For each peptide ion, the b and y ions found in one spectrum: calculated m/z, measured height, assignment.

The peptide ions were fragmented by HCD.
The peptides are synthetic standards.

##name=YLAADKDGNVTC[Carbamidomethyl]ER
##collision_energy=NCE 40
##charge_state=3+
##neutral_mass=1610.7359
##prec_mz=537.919
#Product m/z | rel_int | assignment
175.12 | 27 | y1
277.15 | 24 | b2
304.16 | 7 | y2
348.19 | 3 | b3
464.19 | 23 | y3
539.75 | 22 | y9++
565.24 | 68 | y4
597.26 | 11 | y10++
632.78 | 7 | y11++
664.31 | 34 | y5
668.30 | 11 | y12++
778.35 | 15 | y6
835.37 | 98 | y7
948.44 | 1 | b9
950.40 | 100 | y8
1078.49 | 12 | y9
1193.52 | 10 | y10
1264.56 | 2 | y11

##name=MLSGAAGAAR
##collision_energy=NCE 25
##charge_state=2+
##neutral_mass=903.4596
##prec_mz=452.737
#Product m/z | rel_int | assignment
245.13 | 25 | b2
330.67 | 2 | y8++
332.16 | 4 | b3
374.21 | 9 | y4
387.22 | 3 | y9++
445.25 | 13 | y5
460.22 | 2 | b5
516.29 | 5 | y6
573.31 | 16 | y7
660.34 | 100 | y8
773.43 | 11 | y9

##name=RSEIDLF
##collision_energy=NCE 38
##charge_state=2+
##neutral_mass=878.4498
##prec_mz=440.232
#Product m/z | rel_int | assignment
166.09 | 34 | y1
244.14 | 2 | b2
279.17 | 2 | y2
373.18 | 7 | b3
486.27 | 5 | b4
601.29 | 100 | b5
714.38 | 10 | b6

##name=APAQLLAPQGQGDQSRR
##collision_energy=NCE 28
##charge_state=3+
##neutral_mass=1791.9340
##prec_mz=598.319
#Product m/z | rel_int | assignment
169.10 | 22 | b2
175.12 | 2 | y1
240.13 | 9 | b3
273.66 | 8 | y4++
368.19 | 14 | b4
481.28 | 11 | b5
546.31 | 5 | y4
564.78 | 45 | y10++
594.36 | 7 | b6
600.30 | 56 | y11++
656.84 | 100 | y12++
665.40 | 4 | b7
713.38 | 81 | y13++
777.41 | 52 | y14++
812.93 | 81 | y15++
861.46 | 7 | y16++

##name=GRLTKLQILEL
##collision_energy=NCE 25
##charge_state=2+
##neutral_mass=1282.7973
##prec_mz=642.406
#Product m/z | rel_int | assignment
214.13 | 3 | b2
261.14 | 6 | y2
327.21 | 2 | b3
374.23 | 9 | y3
399.25 | 4 | b7++
428.26 | 6 | b4
455.80 | 40 | b8++
487.31 | 4 | y4
512.34 | 75 | b9++
556.36 | 6 | b5
576.86 | 100 | b10++
615.37 | 4 | y5
669.44 | 11 | b6
728.46 | 1 | y6
797.50 | 14 | b7
910.58 | 19 | b8
1023.67 | 11 | b9
1070.68 | 2 | y9
1152.71 | 1 | b10

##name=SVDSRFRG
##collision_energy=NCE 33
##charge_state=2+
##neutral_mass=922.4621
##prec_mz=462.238
#Product m/z | rel_int | assignment
187.11 | 10 | b2
232.14 | 1 | y2
268.16 | 1 | y4++
302.13 | 2 | b3
311.67 | 100 | y5++
369.19 | 6 | y6++
379.21 | 6 | y3
418.72 | 2 | y7++
424.72 | 5 | b7++
545.27 | 2 | b5
737.37 | 2 | y6

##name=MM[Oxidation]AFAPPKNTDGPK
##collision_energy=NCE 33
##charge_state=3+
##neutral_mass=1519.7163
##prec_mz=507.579
#Product m/z | rel_int | assignment
147.11 | 5 | y1
244.17 | 5 | y2
279.08 | 17 | b2
301.19 | 37 | y3
350.12 | 8 | b3
416.21 | 3 | y4
428.73 | 12 | y8++
477.26 | 100 | y9++
497.19 | 4 | b4
512.77 | 16 | y10++
517.26 | 6 | y5
568.23 | 9 | b5
586.31 | 8 | y11++
621.83 | 35 | y12++
631.30 | 24 | y6
695.35 | 14 | y13++
759.40 | 12 | y7
856.45 | 34 | y8
953.51 | 43 | y9
1024.54 | 9 | y10
1171.61 | 3 | y11

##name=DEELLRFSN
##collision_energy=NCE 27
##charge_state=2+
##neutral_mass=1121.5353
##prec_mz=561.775
#Product m/z | rel_int | assignment
133.06 | 38 | y1
220.09 | 18 | y2
245.08 | 99 | b2
367.16 | 14 | y3
374.12 | 81 | b3
375.22 | 3 | y6++
378.70 | 3 | b6++
439.74 | 2 | y7++
487.20 | 25 | b4
495.75 | 2 | b8++
523.26 | 61 | y4
600.29 | 3 | b5
636.35 | 100 | y5
749.43 | 70 | y6
756.39 | 25 | b6
878.47 | 78 | y7
903.46 | 15 | b7
990.49 | 22 | b8